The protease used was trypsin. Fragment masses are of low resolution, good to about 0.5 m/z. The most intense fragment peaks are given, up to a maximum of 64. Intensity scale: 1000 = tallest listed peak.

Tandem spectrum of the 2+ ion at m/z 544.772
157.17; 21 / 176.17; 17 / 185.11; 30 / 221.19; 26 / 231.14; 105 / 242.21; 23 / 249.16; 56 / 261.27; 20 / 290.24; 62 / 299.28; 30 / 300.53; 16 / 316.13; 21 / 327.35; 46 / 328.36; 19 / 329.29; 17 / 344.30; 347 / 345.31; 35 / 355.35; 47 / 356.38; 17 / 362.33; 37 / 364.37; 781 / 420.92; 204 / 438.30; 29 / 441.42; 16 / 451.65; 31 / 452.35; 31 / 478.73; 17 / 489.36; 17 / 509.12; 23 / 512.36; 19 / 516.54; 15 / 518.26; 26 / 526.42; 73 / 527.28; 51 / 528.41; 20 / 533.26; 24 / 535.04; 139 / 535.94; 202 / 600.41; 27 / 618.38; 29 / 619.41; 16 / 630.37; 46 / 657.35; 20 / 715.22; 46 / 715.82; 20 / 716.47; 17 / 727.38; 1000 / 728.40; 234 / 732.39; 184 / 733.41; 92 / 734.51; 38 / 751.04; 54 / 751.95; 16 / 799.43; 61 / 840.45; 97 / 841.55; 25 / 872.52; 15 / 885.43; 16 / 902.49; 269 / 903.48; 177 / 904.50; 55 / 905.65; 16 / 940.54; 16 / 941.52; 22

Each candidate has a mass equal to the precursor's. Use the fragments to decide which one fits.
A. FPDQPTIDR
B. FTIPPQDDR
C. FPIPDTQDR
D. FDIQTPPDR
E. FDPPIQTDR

B
Counting the matched b and y ions gives 3 for A, 12 for B, 3 for C, 4 for D and 3 for E.

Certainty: 0.99
Annotated peaks: y2 290.24 | y4 533.26 | y5 630.37 | y6 727.38 | y6++ 364.37 | y7 840.45 | y7++ 420.92 | y8 941.52 | b2 249.16 | b3 362.33 | b7 799.43 | y1-H2O 157.17 | b2-H2O 231.14 | b3-H2O 344.30 | a2 221.19 | parent-H2O++ 535.94 | y6 iso1 728.40 | y7 iso1 841.55